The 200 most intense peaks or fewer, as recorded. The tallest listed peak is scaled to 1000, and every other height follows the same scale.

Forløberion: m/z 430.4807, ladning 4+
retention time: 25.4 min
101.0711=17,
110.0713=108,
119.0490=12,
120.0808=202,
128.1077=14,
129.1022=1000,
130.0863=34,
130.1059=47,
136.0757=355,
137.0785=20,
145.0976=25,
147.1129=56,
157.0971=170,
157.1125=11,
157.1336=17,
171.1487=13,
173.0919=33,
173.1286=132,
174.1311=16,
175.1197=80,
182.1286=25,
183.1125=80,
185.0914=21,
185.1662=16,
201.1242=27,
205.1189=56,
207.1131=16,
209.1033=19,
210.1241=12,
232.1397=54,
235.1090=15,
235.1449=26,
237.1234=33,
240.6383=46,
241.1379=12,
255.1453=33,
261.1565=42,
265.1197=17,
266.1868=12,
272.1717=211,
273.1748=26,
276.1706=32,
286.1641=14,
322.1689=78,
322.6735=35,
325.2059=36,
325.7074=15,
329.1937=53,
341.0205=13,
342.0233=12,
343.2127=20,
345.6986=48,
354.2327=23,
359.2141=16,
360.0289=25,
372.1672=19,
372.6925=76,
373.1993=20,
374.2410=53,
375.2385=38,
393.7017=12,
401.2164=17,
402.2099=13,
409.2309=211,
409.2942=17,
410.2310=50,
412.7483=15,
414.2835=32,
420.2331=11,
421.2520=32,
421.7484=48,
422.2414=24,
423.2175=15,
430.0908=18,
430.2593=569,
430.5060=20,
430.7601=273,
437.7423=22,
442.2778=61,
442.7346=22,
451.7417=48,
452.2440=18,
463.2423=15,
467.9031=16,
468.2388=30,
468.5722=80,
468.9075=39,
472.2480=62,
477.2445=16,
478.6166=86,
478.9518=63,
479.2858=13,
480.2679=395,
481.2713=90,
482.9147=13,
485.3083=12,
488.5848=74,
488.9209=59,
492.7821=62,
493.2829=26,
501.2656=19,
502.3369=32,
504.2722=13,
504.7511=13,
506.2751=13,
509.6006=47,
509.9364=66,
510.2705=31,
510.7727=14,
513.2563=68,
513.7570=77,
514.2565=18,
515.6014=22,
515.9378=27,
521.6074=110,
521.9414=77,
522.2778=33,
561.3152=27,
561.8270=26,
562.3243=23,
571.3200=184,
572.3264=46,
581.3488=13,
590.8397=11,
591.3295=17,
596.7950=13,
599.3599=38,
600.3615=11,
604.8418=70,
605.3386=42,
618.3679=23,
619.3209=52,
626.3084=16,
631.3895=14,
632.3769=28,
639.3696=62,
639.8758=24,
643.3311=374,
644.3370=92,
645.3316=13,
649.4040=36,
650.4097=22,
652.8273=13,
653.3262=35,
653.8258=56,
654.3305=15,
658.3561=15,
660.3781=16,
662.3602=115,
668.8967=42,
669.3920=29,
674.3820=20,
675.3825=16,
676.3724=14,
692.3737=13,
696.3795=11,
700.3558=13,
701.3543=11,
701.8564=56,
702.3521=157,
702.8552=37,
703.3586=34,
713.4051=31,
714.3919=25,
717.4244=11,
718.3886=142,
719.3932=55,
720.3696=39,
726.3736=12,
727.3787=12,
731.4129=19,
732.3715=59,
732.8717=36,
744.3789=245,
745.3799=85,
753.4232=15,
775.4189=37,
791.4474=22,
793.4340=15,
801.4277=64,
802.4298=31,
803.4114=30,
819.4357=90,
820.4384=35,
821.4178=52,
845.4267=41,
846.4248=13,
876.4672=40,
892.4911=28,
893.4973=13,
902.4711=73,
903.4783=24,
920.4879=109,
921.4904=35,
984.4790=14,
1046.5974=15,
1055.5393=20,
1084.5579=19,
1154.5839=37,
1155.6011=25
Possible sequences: {"GVVSRIDFTTYAHPR": "confident"}
Mods: none
Cleavages seen: 9 of 14
From protein: 2-alkenal reductase (Amuc_0669, B2UPX1)
Neutral mass: 1717.894 Da
Annotation: 129.1022: a2; 480.2679: y4; 643.3311: y5; 136.0757: immonium Y; 744.3789: y6; 272.1717: y2; 409.2309: y3; 120.0808: immonium F; 157.0971: b2; 521.6074: y13+++; 110.0713: immonium H; 644.3370: y5 iso1; 481.2713: y4 iso1; 745.3799: y6 iso1; 175.1197: y1; 322.1689: y5++; 521.9414: y13+++ iso1; 372.6925: y6++; 488.5848: y12+++; 472.2480: SRID internal; 442.2778: VVSR internal; 488.9209: y12+++ iso1; 732.3715: y12++; 205.1189: y3++; 410.2310: y3 iso1; 130.1059: a2 iso1; 240.6383: y4++; 845.4267: y7; 732.8717: y12++ iso1; 322.6735: y5++ iso1; 237.1234: TY-CO internal; 255.1453: y2-NH3; 522.2778: y13+++ iso2; 515.9378: b14+++ iso1; 273.1748: y2 iso1; 515.6014: b14+++; 437.7423: b8++; 137.0785: immonium Y iso1; 209.1033: AH internal; 372.1672: YAH internal; 265.1197: TY internal; 626.3084: y5-NH3; 207.1131: YA-CO internal; 423.2175: y7++; 463.2423: y4-NH3; 235.1090: YA internal; 846.4248: y7 iso1; 726.3736: y6-H2O; 241.1379: y4++ iso1

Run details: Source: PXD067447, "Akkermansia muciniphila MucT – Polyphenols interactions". Taxon: Akkermansia muciniphila ATCC BAA-835. Protease for the digest: trypsin. The instrument in this experiment was Orbitrap Exploris 480; ions were fragmented by HCD.